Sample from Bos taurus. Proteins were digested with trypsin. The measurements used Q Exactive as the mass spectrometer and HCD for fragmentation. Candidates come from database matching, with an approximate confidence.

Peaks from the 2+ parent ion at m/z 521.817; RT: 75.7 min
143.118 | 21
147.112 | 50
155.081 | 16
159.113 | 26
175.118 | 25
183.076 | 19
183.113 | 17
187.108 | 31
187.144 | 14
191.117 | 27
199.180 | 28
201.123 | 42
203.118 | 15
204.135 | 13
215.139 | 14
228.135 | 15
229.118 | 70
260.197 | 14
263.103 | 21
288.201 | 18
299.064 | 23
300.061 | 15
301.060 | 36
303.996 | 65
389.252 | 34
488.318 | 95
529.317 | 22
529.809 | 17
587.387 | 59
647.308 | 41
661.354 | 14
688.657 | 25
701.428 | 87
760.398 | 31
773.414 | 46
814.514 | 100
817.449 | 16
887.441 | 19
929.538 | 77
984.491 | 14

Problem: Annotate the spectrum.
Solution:
| m/z | ion |
|---|---|
| 175.118 | y(1) |
| 187.144 | int TL-CO |
| 201.123 | a(2) |
| 215.139 | int TL |
| 228.135 | int LN |
| 229.118 | b(2) |
| 288.201 | y(2) |
| 389.252 | y(3) |
| 488.318 | y(4) |
| 587.387 | y(5) |
| 701.428 | y(6) |
| 814.514 | y(7) |
| 929.538 | y(8) |

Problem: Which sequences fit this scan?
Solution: IDLNVVTLR
Match confidence: very strong, 99%
Runners-up: none found

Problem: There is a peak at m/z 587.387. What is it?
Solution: The peak at m/z 587.387 is assigned to y(5), which represents the last 5 residues (VVTLR), charge 1+.

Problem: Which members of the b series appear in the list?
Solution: b2.

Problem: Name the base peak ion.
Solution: That peak, m/z 814.514, is y(7): the last 7 residues (LNVVTLR), charge 1+.

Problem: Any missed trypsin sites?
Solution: No.